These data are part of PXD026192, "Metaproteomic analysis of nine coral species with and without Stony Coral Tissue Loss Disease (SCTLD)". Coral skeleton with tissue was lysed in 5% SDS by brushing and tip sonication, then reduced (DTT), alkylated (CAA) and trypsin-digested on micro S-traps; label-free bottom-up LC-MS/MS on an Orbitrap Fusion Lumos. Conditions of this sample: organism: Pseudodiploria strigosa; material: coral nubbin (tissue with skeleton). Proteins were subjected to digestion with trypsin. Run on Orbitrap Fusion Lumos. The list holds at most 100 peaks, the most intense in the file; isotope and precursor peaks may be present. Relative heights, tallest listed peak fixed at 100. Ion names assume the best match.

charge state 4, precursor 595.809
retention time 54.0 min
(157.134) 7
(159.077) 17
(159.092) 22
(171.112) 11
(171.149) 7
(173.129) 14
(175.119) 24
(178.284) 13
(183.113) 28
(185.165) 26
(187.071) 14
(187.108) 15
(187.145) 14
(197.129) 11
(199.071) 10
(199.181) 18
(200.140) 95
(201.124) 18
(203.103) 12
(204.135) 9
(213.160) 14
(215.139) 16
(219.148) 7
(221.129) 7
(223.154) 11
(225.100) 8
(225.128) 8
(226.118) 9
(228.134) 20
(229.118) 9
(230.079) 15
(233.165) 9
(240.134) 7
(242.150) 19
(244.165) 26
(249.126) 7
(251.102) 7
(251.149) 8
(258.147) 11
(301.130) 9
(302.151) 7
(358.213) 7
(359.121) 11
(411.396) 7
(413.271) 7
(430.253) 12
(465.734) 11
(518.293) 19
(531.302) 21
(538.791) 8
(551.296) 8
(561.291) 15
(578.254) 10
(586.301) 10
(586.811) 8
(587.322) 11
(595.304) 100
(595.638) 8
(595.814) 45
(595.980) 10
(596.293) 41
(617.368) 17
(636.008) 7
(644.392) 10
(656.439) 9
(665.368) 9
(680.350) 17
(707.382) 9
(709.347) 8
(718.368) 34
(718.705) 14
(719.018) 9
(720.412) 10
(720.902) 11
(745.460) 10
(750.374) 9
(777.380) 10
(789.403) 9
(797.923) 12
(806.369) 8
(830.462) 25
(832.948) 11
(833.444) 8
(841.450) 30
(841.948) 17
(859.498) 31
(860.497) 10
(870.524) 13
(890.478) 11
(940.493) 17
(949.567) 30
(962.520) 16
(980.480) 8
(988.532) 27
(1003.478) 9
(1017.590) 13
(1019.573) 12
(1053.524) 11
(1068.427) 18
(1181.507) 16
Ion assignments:
* 518.293 = y4
* 617.368 = y5
* 745.460 = y6
* 859.498 = y7
* 430.253 = y7 2+
* 665.368 = y11 2+
* 797.923 = y13 2+
* 841.450 = y14 2+
* 561.291 = y14 3+
* 962.520 = y16 2+
* 680.350 = y17 3+
* 718.368 = y18 3+
* 228.134 = b2
* 258.147 = y2-H2O
* 720.902 = y12-NH3 2+
* 789.403 = y13-NH3 2+
* 832.948 = y14-NH3 2+
* 980.480 = b17-NH3 2+
* 200.140 = a2
* 359.121 = internal NDE
* 718.705 = y18 3+ isotope
* 833.444 = y14-NH3 2+ isotope
* 841.948 = y14 2+ isotope
* 860.497 = y7 isotope
Peptide matches:
1. NINDEISHQDEIINKVNKEK: 0.99
Formula: C100H166N30O37
Monoisotopic mass: 2379.2030 Da